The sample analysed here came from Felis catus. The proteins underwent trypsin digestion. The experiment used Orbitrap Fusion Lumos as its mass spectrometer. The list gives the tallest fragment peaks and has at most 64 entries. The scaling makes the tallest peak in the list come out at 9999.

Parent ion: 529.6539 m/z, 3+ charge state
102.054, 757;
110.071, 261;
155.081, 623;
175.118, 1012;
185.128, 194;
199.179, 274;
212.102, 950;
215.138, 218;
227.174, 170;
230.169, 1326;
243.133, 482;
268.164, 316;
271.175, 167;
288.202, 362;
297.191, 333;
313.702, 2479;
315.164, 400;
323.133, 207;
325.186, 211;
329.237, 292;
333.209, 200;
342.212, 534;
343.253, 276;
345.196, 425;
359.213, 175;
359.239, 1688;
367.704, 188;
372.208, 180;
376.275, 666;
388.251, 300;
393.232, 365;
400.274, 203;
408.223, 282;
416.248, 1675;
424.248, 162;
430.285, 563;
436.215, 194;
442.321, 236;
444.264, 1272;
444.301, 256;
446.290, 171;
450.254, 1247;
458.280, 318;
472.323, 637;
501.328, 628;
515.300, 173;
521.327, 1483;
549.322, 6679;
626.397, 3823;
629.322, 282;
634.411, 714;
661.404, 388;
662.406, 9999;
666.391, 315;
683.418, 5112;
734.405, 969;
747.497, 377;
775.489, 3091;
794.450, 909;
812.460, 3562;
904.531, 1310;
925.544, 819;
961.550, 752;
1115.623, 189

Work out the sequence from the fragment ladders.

The precursor's neutral mass is 1585.940 Da, given m/z 529.6539 and charge 3+.

y ladder, starting at 19.018 for water plus a proton, read from the C-terminus:
y1 175.118: +156.100 = R
y2 288.202: +113.084 = L/I
y3 359.239: +71.037 = A
y4 472.323: +113.084 = L/I
y6 626.397: +154.074 = a gap that may be G + P (this step gives no order)
y7 683.418: +57.021 = G
y8 812.460: +129.042 = E
y9 925.544: +113.084 = L/I
From the last y ion to the intact peptide (MH+): 661.40 = an unread stretch

The b-ion series, read from the N-terminus, with a start of 1.007 (one proton):
b1 393.232: +392.225 = Y with the terminal +229.16
b2 450.254: +57.022 = G
b3 549.322: +99.068 = V
b4 662.406: +113.084 = L/I
b5 775.489: +113.083 = L/I
b6 904.531: +129.042 = E
b7 961.550: +57.019 = G
b9 1115.623: +154.073 = a gap that may be G + P (this step gives no order)

Together the steps give [TMT6plex]-YGVLLEG<gap 154.073>LALR, with each open stretch written as its mass. Each L may be isoleucine.

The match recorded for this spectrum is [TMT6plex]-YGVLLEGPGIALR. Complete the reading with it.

The gap of 154.073 is PG, calculated 154.074.
The whole peptide comes to 1585.939 Da, against 1585.940 measured.

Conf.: 0.99
Fragment ions:
| m/z | ion |
|---|---|
| 102.054 | immonium E |
| 155.081 | GP internal |
| 175.118 | y1 |
| 185.128 | IA internal |
| 199.179 | LL-CO internal |
| 212.102 | GPG internal |
| 215.138 | LE-CO internal |
| 227.174 | LL internal |
| 230.169 | intact tag |
| 243.133 | LE internal |
| 268.164 | PGI internal |
| 271.175 | y2-NH3 |
| 288.202 | y2 |
| 313.702 | y6²⁺ |
| 325.186 | GPGI internal |
| 342.212 | y7²⁺ |
| 359.239 | y3 |
| 393.232 | b1 |
| 450.254 | b2 |
| 472.323 | y4 |
| 521.327 | a3 |
| 549.322 | b3 |
| 626.397 | y6 |
| 634.411 | a4 |
| 662.406 | b4 |
| 666.391 | y7-NH3 |
| 683.418 | y7 |
| 747.497 | a5 |
| 775.489 | b5 |
| 794.450 | y8-H2O |
| 812.460 | y8 |
| 904.531 | b6 |
| 925.544 | y9 |
| 961.550 | b7 |
| 1115.623 | b9 |